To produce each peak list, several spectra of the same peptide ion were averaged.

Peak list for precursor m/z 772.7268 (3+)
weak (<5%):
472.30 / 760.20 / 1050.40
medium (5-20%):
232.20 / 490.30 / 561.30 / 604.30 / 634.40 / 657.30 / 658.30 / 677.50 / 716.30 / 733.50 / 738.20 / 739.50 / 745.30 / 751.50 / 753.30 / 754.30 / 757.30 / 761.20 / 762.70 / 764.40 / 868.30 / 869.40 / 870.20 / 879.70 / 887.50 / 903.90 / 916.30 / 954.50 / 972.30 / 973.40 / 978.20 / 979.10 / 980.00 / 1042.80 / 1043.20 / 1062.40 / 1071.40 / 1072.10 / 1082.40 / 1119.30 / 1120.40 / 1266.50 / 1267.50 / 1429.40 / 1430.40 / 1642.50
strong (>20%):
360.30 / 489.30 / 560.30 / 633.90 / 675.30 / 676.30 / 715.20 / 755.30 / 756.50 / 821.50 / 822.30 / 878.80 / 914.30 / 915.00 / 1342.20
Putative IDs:
1. Q[Gln->pyro-Glu]LHELAPSIFFYLVDAEQGR (99%)
Modified residues: cyclisation to pyroglutamate on Q1 | Elemental formula: C108H158N26O31 | Calculated monoisotopic mass: 2315.1586 Da | Explained intensity: 62% | Bonds covered: 10 of 19
Matched peaks: 232.20 = y2, 360.30 = y3, 472.30 = y4-17, 489.30 = y4, 490.30 = y4 13C, 560.30 = y5, 561.30 = y5 13C, 604.30 = b5, 633.90 = b11^2, 657.30 = b6-18 or y6-18, 675.30 = y6 or b6, 715.20 = b12^2, 754.30 = b7-18, 755.30 = b7-17, 821.50 = y14^2 or b14^2, 869.40 = y8-18, 878.80 = b15^2, 887.50 = y8, 914.30 = b16^2, 954.50 = b9-18, 972.30 = b9, 973.40 = b9 13C, 978.20 = y17^2, 979.10 = b17^2, 1043.20 = b18^2, 1050.40 = y9, 1071.40 = b19^2, 1266.50 = b11, 1267.50 = b11 13C

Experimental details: Sampled organism(s): Rattus norvegicus. The fragments were produced by CID. Low-resolution MS/MS; allow 0.5 m/z on fragment masses.